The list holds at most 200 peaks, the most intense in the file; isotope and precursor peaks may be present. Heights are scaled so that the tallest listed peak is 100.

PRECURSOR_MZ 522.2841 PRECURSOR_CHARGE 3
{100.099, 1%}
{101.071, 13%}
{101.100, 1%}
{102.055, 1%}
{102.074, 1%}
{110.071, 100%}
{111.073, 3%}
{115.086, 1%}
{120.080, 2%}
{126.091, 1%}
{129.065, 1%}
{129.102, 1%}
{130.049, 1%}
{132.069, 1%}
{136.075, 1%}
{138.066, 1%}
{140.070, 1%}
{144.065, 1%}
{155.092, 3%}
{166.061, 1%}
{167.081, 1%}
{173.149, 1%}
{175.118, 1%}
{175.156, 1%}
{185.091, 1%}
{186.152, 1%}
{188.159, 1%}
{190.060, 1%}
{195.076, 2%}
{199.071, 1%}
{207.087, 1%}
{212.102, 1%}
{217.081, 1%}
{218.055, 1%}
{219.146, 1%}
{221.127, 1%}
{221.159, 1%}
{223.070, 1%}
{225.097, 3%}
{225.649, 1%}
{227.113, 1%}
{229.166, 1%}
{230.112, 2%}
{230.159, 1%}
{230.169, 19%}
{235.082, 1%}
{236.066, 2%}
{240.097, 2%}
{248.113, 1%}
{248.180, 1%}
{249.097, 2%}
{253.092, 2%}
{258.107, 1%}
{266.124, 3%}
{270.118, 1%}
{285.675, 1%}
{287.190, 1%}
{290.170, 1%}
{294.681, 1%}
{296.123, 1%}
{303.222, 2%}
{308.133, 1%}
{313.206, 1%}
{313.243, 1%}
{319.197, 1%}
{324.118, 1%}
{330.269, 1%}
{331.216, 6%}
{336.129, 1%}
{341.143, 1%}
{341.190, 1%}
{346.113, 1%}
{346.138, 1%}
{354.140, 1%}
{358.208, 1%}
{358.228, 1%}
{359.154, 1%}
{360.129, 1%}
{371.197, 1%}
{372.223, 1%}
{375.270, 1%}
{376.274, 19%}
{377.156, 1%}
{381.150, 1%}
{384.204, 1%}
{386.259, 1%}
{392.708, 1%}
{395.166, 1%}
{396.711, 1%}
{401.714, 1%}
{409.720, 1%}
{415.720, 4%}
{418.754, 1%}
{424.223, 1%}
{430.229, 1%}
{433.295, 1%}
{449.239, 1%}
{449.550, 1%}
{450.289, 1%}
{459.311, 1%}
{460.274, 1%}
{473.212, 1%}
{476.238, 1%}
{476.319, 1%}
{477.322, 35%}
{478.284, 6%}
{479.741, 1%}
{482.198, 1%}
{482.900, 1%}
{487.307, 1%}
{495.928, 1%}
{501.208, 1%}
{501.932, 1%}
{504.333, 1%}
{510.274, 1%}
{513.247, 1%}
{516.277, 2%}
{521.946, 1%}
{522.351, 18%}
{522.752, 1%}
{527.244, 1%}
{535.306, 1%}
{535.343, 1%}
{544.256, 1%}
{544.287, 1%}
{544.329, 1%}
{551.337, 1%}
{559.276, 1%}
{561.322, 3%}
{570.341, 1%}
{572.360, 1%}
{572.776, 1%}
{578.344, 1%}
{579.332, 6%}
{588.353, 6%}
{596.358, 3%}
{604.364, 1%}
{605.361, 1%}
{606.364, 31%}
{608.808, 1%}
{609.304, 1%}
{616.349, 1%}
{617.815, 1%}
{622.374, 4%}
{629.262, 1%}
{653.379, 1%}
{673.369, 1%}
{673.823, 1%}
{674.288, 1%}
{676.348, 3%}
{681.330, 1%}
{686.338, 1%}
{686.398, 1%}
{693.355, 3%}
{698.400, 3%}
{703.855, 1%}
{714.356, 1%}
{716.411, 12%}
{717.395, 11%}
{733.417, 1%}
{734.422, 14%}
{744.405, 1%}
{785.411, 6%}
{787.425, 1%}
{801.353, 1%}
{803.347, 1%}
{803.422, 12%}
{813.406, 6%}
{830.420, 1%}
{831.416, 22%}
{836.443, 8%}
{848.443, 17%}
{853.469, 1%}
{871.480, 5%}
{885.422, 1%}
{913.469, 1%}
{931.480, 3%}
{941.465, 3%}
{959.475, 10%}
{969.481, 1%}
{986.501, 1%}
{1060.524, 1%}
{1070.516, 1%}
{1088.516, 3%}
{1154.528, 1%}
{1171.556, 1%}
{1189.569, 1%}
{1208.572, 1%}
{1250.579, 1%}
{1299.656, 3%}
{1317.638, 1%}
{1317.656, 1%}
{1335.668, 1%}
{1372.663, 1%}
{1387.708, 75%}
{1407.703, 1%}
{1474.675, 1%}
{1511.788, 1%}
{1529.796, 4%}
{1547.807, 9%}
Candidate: [+229.1629]-TFTDHQETK[+229.1629] (0.99)
Molecular formula: C63[13C]8H111N15[15N]2O22
Theoretical neutral mass: 1563.8299 Da
Bonds covered: 8 of 8
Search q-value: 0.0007
Organism: Nematostella vectensis
Stretches of unproven order: none
Explained peaks:
| m/z | ion |
|---|---|
| 101.071 | Q immonium |
| 102.055 | E immonium |
| 102.074 | Q immonium 13C |
| 110.071 | H immonium |
| 111.073 | H immonium 13C |
| 120.080 | F immonium |
| 199.071 | internal TD-H2O |
| 217.081 | internal TD |
| 225.097 | internal DH-CO |
| 230.112 | internal QE-CO |
| 230.159 | y(2)-H2O++ |
| 230.169 | intact tag |
| 240.097 | internal QE-H2O |
| 253.092 | internal DH |
| 258.107 | internal QE |
| 266.124 | internal HQ |
| 294.681 | y(3)-H2O++ |
| 303.222 | a(1)+ |
| 331.216 | b(1)+ |
| 336.129 | internal TDH-H2O |
| 341.143 | internal QET-H2O |
| 354.140 | internal TDH |
| 359.154 | internal QET |
| 376.274 | y(1)+ |
| 377.156 | internal HQE-H2O |
| 381.150 | internal DHQ |
| 395.166 | internal HQE |
| 450.289 | a(2)+ |
| 459.311 | y(2)-H2O+ |
| 460.274 | b(2)-H2O+ |
| 477.322 | y(2)+ |
| 478.284 | b(2)+ |
| 482.198 | internal TDHQ |
| 501.208 | internal FTDH |
| 516.277 | precursor-H2O+++ |
| 551.337 | a(3)+ |
| 561.322 | b(3)-H2O+ |
| 579.332 | b(3)+ |
| 588.353 | y(3)-H2O+ |
| 606.364 | y(3)+ |
| 608.808 | y(8)-H2O++ |
| 609.304 | y(8)-NH3++ |
| 617.815 | y(8)++ |
| 676.348 | b(4)-H2O+ |
| 716.411 | y(4)-H2O+ |
| 717.395 | y(4)-NH3+ |
| 734.422 | y(4)+ |
| 803.422 | a(5)+ |
| 813.406 | b(5)-H2O+ |
| 831.416 | b(5)+ |
| 853.469 | y(5)-H2O+ |
| 871.480 | y(5)+ |
| 931.480 | a(6)+ |
| 941.465 | b(6)-H2O+ |
| 959.475 | b(6)+ |
| 969.481 | y(6)-NH3+ |
| 986.501 | y(6)+ |
| 1060.524 | a(7)+ |
| 1070.516 | b(7)-H2O+ |
| 1088.516 | b(7)+ |
| 1171.556 | b(8)-H2O+ |
| 1189.569 | b(8)+ |

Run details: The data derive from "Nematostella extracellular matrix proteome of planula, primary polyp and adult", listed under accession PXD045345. The material is from Nematostella vectensis. Conditions of this sample: material: decellularized mesoglea (extracellular matrix). Enzyme: trypsin. These spectra were measured on Q Exactive.